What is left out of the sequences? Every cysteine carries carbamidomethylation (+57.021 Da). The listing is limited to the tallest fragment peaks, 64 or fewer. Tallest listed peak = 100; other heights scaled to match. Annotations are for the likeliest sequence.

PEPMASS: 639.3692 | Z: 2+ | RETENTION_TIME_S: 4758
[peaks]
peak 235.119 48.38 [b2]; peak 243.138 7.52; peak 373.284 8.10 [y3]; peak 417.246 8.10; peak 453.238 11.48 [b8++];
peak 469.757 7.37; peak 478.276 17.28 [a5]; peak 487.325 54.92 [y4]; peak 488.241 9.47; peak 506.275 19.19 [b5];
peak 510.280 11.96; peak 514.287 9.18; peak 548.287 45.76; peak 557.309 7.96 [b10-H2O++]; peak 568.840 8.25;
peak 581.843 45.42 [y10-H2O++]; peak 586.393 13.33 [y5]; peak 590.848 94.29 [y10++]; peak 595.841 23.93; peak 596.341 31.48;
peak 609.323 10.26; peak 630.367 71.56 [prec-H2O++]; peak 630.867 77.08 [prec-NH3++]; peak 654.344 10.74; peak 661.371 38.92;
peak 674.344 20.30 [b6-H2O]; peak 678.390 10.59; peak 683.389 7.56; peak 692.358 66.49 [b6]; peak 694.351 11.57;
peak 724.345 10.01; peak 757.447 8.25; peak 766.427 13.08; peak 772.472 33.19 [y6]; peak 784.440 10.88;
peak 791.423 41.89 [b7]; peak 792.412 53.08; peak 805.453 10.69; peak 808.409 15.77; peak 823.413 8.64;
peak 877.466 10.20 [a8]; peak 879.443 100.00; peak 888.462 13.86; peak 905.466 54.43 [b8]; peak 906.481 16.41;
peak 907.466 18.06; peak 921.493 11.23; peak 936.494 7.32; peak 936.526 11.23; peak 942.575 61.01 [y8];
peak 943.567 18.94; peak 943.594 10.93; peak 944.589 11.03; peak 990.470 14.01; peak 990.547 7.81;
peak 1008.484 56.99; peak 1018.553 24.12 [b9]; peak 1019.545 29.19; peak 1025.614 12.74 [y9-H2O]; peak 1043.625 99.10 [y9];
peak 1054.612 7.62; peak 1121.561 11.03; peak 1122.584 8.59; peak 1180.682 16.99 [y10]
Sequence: PHTGLWVNILK, near certain
Calculated mass: 1276.7292 Da
Intensity explained: 55%
Backbone bonds with an ion: 8 of 10
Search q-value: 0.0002
Peptide ends: one end was not made by the enzyme
Order not fixed by the main ion series: G4-L5, L10-K11

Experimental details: Material from Adineta vaga was analysed. The enzyme used for digestion was trypsin. Instrument | timsTOF Pro.